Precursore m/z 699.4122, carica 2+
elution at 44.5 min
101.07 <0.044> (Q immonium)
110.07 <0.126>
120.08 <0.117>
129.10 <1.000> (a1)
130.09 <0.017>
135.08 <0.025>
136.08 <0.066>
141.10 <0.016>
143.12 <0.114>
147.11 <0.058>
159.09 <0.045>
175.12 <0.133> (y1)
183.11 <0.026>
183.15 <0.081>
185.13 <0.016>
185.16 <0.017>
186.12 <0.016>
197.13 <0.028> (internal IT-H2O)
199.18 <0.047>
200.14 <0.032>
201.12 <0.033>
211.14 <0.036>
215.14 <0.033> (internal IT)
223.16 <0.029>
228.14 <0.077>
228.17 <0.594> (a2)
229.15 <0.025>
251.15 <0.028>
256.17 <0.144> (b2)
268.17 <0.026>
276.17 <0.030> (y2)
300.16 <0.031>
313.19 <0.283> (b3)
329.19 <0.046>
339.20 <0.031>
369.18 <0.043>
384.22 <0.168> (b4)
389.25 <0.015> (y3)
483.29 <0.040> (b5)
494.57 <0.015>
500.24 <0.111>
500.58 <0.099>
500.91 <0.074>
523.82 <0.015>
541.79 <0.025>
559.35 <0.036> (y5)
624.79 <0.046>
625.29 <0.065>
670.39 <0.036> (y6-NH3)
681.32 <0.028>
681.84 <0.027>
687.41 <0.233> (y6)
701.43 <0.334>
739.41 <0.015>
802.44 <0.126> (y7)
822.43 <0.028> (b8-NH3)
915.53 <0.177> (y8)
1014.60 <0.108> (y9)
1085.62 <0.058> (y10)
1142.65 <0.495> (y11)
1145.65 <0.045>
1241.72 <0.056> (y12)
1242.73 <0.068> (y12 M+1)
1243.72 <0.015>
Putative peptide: (+57.02)-VVGAVIDQGLITR, 0.85
Modifications: carbamidomethylation on the N-terminus; Calculated monoisotopic mass: 1396.8038 Da; Error: +4.3 ppm; Share of listed intensity explained: 65%; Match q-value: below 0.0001; Protein: Uncharacterized protein C11orf98 (C11orf98, E9PRG8); Measured neutral mass: 1396.810 Da; Order taken from the database: G9-L10

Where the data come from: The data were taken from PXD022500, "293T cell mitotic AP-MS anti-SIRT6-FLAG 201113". The sample analysed here came from Homo sapiens. Sample conditions: strain: HEK293T; material: cells; treatment: paclitaxel (mitotic arrest); time: mitosis; medium: DMEM with 10% fetal bovine serum; extract: anti-FLAG immunoprecipitation, in-gel digest. Proteolysis was carried out with trypsin. Instrument = Q Exactive HF; fragmentation = HCD.